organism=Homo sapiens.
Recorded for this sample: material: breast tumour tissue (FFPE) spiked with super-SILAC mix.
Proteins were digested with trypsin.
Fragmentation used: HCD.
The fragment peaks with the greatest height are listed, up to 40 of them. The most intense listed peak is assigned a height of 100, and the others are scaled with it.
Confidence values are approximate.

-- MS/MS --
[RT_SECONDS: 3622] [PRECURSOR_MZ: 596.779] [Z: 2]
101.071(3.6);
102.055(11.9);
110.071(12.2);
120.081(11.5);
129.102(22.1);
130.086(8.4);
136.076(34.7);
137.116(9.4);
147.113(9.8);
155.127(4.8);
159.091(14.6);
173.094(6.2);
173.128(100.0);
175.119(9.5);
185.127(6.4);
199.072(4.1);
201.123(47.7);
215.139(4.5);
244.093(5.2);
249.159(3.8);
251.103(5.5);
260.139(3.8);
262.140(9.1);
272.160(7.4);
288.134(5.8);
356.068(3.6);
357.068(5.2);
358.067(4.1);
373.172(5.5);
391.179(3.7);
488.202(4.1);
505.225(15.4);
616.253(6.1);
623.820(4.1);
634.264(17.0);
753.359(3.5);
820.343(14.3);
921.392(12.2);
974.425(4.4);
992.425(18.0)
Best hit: SLATWENEN[Deamidated]K
Confidence: 99%
PTMs: deamidation on N9; Elemental formula: C51H77N13O20; Calculated mass: 1191.5408 Da; Matched intensity: 73%; Species: Homo sapiens
Assigned peaks:
* 102.055 = immonium E
* 129.102 = y1-H2O
* 130.086 = y1-NH3
* 147.113 = y1
* 159.091 = immonium W
* 173.128 = a2
* 185.127 = internal LA
* 201.123 = b2
* 244.093 = internal EN
* 260.139 = internal TW-CO
* 262.140 = y2
* 272.160 = b3
* 288.134 = internal TW
* 373.172 = y3-H2O
* 391.179 = y3
* 488.202 = y4-NH3
* 505.225 = y4
* 616.253 = y5-H2O
* 634.264 = y5
* 820.343 = y6
* 921.392 = y7
* 974.425 = y8-H2O
* 992.425 = y8